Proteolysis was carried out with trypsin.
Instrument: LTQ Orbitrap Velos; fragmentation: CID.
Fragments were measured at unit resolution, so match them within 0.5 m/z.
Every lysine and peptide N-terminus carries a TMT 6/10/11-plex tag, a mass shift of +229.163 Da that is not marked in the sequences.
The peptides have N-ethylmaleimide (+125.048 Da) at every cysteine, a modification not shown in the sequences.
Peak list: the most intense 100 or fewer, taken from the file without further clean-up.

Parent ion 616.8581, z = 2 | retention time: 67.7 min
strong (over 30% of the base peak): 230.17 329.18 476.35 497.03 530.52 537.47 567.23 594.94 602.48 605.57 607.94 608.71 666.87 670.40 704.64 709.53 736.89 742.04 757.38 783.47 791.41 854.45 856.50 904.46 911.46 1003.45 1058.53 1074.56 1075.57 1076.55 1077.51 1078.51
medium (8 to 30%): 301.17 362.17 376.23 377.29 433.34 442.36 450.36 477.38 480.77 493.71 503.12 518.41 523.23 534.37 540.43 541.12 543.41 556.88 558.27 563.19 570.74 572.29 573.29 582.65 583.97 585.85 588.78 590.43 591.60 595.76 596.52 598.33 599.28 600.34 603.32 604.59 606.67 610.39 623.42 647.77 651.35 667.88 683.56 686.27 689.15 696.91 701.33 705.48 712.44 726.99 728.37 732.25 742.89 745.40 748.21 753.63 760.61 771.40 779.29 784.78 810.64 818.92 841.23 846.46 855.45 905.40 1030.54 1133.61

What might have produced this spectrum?
VLCLAGFR - 0.99

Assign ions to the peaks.
ion	m/z
y4	450.36
y5 +L	563.19
y6 +C	791.41
y7 +L	904.46
b1 +V	329.18
b2 +L	442.36
b3 +C	670.40
b4 +L	783.47
b5 +A	854.45
b6 +G	911.46
b7 +F	1058.53
y3-NH3	362.17
a1	301.17
precursor-H2O²⁺	607.94
b5 M+1	855.45
y7 M+1	905.40

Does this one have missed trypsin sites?
Missed cleavages: none.

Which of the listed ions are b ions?
b1, b2, b3, b4, b5, b6 and b7.

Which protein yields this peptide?
Esterase OVCA2 (Ovca2, Q9D7E3), residues 9 to 16.

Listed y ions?
y4, y5, y6 and y7.